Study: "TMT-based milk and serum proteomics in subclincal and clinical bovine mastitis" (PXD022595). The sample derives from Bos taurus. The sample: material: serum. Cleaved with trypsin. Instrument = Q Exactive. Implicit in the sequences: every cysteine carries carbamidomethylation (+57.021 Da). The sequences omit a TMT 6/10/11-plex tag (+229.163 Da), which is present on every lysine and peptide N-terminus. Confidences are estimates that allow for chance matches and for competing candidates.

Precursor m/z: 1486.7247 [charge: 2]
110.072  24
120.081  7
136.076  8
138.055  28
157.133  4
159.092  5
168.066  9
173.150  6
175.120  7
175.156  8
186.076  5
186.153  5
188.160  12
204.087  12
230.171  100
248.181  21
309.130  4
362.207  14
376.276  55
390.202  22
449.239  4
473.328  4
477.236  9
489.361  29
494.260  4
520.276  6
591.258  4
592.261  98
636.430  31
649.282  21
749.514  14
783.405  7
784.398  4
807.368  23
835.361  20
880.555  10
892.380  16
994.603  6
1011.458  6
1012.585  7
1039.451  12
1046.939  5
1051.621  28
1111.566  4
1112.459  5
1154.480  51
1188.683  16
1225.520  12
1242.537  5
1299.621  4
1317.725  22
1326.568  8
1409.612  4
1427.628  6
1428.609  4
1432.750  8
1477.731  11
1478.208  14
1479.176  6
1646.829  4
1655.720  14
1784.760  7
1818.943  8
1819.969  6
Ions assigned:
376.28	y1
489.36	y2
636.43	y3
749.51	y4
880.56	y5
994.60	y6
1051.62	y7
1188.68	y8
1317.73	y9
1432.75	y10
1818.94	y14
390.20	b1
477.24	b2
592.26	b3
649.28	b4
835.36	b5
892.38	b6
1039.45	b7
1154.48	b8
1225.52	b9
1326.57	b10
1427.63	b11
1655.72	b13
1784.76	b14
1046.94	b17++
1112.46	b18++
1242.54	b20++
1409.61	b11-H2O
362.21	a1
449.24	a2
807.37	a5
1011.46	a7
1477.73	prec-H2O++
1478.21	prec-NH3++
309.13	HGN internal
110.07	H immonium
120.08	F immonium
159.09	W immonium
230.17	cleaved tag
Assignment: CSDGWGFDATTLDEHGNMLFLK
Confidence: 0.99
Close rivals: n/a
Formula: C126[13C]8H200N30[15N]2O40S2
Calculated mass: 2971.4250 Da
Backbone bonds with an ion: 21 of 21
Organism: Bos taurus
Residues the ladder does not order: none